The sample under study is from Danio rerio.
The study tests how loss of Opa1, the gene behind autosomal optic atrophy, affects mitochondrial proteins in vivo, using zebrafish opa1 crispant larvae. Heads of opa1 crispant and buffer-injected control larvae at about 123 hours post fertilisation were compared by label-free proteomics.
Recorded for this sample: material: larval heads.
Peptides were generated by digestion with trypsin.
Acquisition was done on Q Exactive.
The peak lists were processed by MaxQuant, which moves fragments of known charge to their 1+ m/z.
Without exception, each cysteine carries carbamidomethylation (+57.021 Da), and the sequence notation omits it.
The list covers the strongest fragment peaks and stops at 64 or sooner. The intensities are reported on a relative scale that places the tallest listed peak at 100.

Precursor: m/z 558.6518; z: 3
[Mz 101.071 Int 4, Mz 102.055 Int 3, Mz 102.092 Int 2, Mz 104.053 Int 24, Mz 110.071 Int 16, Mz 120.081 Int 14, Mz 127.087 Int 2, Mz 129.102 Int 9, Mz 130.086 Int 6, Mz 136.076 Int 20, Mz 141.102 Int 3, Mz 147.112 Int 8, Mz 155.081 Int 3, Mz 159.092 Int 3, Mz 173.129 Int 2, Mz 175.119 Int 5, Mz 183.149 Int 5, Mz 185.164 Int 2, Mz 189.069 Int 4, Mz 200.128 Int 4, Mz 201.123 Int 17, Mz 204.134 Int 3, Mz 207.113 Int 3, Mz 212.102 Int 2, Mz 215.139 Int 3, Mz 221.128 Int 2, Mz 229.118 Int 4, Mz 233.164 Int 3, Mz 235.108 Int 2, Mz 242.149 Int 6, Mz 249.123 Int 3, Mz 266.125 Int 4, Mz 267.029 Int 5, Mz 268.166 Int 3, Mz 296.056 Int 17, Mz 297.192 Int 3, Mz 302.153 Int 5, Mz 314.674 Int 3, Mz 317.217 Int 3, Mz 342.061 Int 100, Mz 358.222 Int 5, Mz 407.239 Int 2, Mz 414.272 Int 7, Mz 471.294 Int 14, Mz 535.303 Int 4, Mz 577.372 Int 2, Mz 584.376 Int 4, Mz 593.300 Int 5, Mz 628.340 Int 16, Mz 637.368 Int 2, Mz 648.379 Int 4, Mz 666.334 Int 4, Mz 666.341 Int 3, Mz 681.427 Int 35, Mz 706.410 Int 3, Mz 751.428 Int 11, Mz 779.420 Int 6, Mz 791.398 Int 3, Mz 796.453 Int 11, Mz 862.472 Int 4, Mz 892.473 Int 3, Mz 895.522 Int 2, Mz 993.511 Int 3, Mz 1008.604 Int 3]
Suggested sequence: MGLVHQLVDPLGPGLK
Confidence: secure, 99%
Modified residues: none
Calculated mass: 1672.9334 Da
Mass error: +0.1 ppm
Source protein: Trifunctional enzyme subunit alpha, mitochondrial (hadhaa, A7YT47)
Observed mass: 1672.934 Da
Residues whose order the peaks leave open: M1-G2, H5-Q6, G14-L15
Ion assignments:
imm. Q: 101.071
imm. M: 104.053
imm. H: 110.071
y1-H2O: 129.102
y1-NH3: 130.086
y1: 147.112
b2: 189.069
int. GPG: 212.102
int. PLG: 268.166
b3: 302.153
y3: 317.217
int. GLVH: 407.239
y4: 414.272
y5: 471.294
y6: 584.376
y12^2: 637.368
b6: 666.341
y7: 681.427
a7: 751.428
b7: 779.420
y8: 796.453
y9: 895.522
b9: 993.511
y10: 1008.604